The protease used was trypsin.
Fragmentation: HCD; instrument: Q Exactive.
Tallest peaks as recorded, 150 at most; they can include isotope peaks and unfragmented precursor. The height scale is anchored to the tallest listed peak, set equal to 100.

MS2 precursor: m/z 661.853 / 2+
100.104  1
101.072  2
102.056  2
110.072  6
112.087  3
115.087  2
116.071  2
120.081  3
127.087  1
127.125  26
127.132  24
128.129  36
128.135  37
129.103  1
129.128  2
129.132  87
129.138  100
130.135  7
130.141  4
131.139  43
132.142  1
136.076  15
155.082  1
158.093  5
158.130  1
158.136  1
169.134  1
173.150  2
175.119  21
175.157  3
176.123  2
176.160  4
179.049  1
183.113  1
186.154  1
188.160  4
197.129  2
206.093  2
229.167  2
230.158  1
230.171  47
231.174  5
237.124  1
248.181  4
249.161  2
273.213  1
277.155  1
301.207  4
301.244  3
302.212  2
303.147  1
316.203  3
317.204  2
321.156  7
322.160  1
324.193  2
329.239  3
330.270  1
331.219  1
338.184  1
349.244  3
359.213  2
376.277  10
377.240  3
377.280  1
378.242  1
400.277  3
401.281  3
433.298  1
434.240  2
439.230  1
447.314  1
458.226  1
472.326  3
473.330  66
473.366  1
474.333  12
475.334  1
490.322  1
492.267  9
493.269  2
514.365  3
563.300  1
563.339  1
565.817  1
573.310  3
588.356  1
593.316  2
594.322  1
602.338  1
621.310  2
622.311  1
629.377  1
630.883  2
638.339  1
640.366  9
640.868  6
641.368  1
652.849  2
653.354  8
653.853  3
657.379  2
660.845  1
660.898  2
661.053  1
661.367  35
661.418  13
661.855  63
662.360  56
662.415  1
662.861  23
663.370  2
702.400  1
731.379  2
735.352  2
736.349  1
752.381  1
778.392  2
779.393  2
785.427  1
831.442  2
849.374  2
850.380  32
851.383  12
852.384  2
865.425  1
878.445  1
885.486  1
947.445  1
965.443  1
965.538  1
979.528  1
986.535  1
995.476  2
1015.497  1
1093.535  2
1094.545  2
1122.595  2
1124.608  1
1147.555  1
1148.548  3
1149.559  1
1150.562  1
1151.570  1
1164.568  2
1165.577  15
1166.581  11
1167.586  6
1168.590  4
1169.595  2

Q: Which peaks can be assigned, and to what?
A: immonium E 102.056, immonium F 120.081, reporter 127.125, reporter 127.132, reporter 128.129, reporter 128.135, reporter 129.128, reporter 129.132, reporter 129.138, reporter 130.135, reporter 130.141, reporter 131.139, reporter isotope 132.142, intact tag 230.171, intact tag isotope 231.174, a(1)+ 349.244, y(1)+ 376.277, b(1)+ 377.240, y(1)+ isotope 377.280, b(1)+ isotope 378.242, y(2)+ 473.330, y(2)+ isotope 474.333, y(2)+ 2nd isotope 475.334, b(2)+ 492.267, b(2)+ isotope 493.269, y(3)+ 588.356, a(3)+ 593.316, a(3)+ isotope 594.322, b(3)+ 621.310, b(3)+ isotope 622.311, precursor-H2O++ 652.849, precursor++ 661.855, precursor++ isotope 662.360, precursor++ 2nd isotope 662.861, y(4)+ 702.400, b(4)+ 735.352, y(5)+ 831.442, b(5)+ 850.380, b(5)+ isotope 851.383, b(5)+ 2nd isotope 852.384

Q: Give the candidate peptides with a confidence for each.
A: {"[TMT6plex]-FDENDPK[TMT6plex]": "98%"}

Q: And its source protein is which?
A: Rab GDP dissociation inhibitor (GDI1, A0A669CHI7), residues 164 to 170 (shared; other genes: 1).